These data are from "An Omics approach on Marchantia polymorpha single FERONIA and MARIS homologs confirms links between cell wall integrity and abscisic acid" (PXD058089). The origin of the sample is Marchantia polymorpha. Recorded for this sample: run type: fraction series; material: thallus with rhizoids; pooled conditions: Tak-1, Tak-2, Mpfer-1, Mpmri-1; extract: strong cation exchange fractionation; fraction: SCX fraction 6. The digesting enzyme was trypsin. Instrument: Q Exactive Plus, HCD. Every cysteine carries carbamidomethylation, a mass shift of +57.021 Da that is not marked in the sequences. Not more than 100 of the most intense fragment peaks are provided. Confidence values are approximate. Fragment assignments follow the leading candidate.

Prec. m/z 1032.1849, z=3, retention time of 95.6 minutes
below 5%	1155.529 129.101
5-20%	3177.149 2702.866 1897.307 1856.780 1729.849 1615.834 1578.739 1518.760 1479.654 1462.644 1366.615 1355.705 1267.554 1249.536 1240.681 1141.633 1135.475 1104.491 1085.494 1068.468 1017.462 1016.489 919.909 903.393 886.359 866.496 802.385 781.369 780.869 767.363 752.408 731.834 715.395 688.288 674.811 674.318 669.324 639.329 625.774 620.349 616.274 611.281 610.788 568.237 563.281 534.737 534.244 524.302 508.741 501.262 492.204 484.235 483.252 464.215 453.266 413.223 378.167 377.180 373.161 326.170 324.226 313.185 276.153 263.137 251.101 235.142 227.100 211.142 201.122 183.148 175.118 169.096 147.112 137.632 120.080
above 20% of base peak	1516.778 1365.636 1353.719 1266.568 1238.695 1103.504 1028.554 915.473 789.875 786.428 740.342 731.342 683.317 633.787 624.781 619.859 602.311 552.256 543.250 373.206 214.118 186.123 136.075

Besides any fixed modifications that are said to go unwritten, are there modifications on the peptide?
No modification to report.

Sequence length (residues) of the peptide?
Number of residues: 26.

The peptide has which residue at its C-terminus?
K, that is, lysine.

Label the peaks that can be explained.
129.101 (y_1-H2O) | 136.075 (Imm-Y) | 147.112 (y_1) | 183.148 (internal PL-CO) | 186.123 (internal VN-CO) | 201.122 (internal LS) | 211.142 (internal PL) | 214.118 (internal VN) | 227.100 (internal PE) | 235.142 (internal YV-CO) | 251.101 (internal SY) | 263.137 (internal YV) | 276.153 (y_2) | 313.185 (internal VNV) | 324.226 (internal PLL) | 326.170 (internal DPL) | 373.206 (y_3) | 377.180 (internal YVN) | 413.223 (b_3) | 453.266 (internal PLLE) | 483.252 (y_4-H2O) | 484.235 (y_4-NH3) | 492.204 (internal NVYD) | 501.262 (y_4) | 508.741 (b_8²⁺) | 524.302 (internal PLLEA) | 543.250 (b_9-H2O²⁺) | 552.256 (b_9²⁺) | 602.311 (y_5) | 624.781 (b_10-H2O²⁺) | 633.787 (b_10²⁺) | 674.318 (b_11-H2O²⁺) | 674.811 (b_11-NH3²⁺) | 683.317 (b_11²⁺) | 715.395 (y_6) | 731.342 (b_12-H2O²⁺) | 731.834 (b_12-NH3²⁺) | 740.342 (b_12²⁺) | 780.869 (b_13-H2O²⁺) | 781.369 (b_13-NH3²⁺) | 786.428 (y_7) | 789.875 (b_13²⁺) | 886.359 (b_7-NH3) | 903.393 (b_7) | 915.473 (y_8) | 919.909 (b_15-H2O²⁺) | 1028.554 (y_9) | 1085.494 (b_9-H2O) | 1103.504 (b_9) | 1141.633 (y_10) | 1238.695 (y_11) | 1249.536 (b_10-NH3) | 1266.568 (b_10) | 1353.719 (y_12) | 1365.636 (b_11) | 1462.644 (b_12-NH3) | 1516.778 (y_13) | 1578.739 (b_13) | 1615.834 (y_14)

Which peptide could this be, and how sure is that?
1) QQRPDYDLSYVNVYDPLLEAITQPEK	high

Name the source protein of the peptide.
GDSL esterase/lipase (AXG93_1154s1020, A0A176WR89), residues 264 to 289.

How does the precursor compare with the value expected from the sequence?
+1.1 ppm, based on a calculated m/z of 1032.1838.